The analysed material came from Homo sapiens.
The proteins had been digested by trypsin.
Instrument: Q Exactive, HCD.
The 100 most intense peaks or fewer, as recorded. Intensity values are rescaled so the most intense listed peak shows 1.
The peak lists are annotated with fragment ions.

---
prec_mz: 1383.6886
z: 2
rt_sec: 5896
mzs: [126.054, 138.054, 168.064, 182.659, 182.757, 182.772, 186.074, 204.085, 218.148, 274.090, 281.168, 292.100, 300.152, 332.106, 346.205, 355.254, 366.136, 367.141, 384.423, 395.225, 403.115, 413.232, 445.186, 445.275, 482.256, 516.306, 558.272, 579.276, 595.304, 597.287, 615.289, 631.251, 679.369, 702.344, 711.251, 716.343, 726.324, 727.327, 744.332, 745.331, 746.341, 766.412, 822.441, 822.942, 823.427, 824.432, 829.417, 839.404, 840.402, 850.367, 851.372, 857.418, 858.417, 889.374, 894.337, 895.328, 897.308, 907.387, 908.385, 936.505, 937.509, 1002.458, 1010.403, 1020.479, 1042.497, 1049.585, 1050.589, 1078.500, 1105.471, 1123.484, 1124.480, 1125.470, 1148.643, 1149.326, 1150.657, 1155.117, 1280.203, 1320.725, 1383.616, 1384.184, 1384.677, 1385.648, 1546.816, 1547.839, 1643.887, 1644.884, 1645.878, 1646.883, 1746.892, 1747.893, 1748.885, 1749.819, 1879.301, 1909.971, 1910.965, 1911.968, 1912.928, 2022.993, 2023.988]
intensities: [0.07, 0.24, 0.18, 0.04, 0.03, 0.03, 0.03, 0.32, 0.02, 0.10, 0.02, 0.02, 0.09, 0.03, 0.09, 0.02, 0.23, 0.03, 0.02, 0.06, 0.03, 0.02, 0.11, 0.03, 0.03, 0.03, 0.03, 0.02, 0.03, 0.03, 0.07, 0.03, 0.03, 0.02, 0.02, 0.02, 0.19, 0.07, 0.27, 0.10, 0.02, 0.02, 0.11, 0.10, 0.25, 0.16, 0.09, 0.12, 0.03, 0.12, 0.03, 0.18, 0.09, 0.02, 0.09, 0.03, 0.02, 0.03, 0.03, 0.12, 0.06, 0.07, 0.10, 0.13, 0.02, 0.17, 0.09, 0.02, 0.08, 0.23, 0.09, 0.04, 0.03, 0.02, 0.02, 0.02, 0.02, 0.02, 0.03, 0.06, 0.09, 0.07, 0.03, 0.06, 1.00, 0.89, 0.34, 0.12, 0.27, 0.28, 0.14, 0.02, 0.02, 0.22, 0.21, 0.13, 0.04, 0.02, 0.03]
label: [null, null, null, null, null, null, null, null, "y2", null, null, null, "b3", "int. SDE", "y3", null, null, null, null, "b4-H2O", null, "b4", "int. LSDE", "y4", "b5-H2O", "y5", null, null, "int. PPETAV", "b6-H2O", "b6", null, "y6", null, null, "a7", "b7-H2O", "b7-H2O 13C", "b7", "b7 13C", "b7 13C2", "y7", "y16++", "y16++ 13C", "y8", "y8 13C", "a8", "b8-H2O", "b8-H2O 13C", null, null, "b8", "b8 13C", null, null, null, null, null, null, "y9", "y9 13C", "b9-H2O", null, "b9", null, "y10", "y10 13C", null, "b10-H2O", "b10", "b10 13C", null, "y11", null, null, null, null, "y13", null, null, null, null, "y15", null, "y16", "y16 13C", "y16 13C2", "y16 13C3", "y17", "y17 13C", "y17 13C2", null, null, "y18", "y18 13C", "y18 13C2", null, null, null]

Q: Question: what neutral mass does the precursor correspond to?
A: 2765.363 Da, obtained as 2 × (m/z − 1.00728).

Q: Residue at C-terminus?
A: Lysine, K.

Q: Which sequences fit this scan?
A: {"EGILSDEIYCPPETAVLLGSYAVQAK": "99%"}

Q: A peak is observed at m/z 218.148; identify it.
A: m/z 218.148 = y2; the last 2 residues (AK), charge 1+.

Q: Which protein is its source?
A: Ezrin (EZR, P15311), residues 108 to 133.

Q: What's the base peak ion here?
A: Ion y16 is the peak at m/z 1643.887: the last 16 residues (PPETAVLLGSYAVQAK), charge 1+.

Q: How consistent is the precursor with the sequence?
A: With a calculated m/z of 1383.6990, the error comes to -7.5 ppm.